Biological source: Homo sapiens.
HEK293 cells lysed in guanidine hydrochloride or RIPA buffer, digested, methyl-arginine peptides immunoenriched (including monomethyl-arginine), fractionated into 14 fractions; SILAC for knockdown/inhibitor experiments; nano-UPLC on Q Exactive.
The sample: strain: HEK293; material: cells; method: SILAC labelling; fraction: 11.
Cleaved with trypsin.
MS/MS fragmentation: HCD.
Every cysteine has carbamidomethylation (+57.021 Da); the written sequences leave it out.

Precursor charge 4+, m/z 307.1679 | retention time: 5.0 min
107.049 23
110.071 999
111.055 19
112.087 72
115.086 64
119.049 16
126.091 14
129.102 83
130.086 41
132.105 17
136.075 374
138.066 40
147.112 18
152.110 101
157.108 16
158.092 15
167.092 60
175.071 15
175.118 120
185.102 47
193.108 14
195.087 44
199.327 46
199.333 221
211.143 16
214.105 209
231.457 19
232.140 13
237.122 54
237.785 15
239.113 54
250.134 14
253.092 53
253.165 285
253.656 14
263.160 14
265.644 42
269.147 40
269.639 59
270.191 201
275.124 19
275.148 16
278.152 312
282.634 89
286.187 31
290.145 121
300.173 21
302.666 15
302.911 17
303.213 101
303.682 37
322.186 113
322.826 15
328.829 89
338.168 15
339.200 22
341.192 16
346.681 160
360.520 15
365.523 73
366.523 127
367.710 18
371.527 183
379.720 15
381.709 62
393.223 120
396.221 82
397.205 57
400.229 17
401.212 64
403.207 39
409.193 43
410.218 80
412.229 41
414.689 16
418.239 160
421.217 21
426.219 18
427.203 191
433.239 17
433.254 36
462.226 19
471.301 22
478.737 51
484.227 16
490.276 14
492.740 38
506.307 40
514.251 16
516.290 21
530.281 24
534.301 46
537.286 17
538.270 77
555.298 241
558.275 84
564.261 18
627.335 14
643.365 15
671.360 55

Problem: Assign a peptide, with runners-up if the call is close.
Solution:
* LRYTHHDRK	almost certain, 99%

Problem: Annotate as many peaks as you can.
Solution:
110.07 immonium H
112.09 immonium R-NH3
129.10 y(1)-H2O
130.09 y(1)-NH3
136.08 immonium Y
147.11 y(1)
152.11 y(2)²⁺
231.46 y(5)³⁺
239.11 internal-TH
253.09 internal-HD
253.17 b(2)-NH3
269.15 y(4)-H2O²⁺
269.64 y(4)-NH3²⁺
270.19 b(2)
275.12 internal-HH
278.15 y(4)²⁺
286.19 y(2)-NH3
302.67 prec-H2O⁴⁺
302.91 prec-NH3⁴⁺
303.21 y(2)
338.17 y(5)-NH3²⁺
346.68 y(5)²⁺
360.52 b(8)³⁺
371.53 y(8)³⁺
397.21 y(6)²⁺
400.23 y(3)-H2O
401.21 y(3)-NH3
403.21 internal-RYT-H2O
409.19 internal-HDR
418.24 y(3)
421.22 internal-RYT
433.25 b(3)
462.23 b(7)²⁺
478.74 y(7)²⁺
506.31 a(4)
516.29 b(4)-H2O
534.30 b(4)
537.29 y(4)-H2O
538.27 y(4)-NH3
555.30 y(4)
558.28 internal-RYTH
643.37 a(5)
671.36 b(5)

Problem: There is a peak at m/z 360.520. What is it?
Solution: m/z 360.520 is assigned as b(8)³⁺, that is, the first 8 residues (LRYTHHDR), charge 3+.

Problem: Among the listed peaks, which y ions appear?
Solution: y1, y2, y3, y4, y5, y6, y7 and y8.

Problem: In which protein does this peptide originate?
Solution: DNA (cytosine-5)-methyltransferase 1 (DNMT1, P26358), residues 1455 to 1463.

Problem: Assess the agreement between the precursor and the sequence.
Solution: By calculation the m/z is 307.1692, which means an error of -4.1 ppm.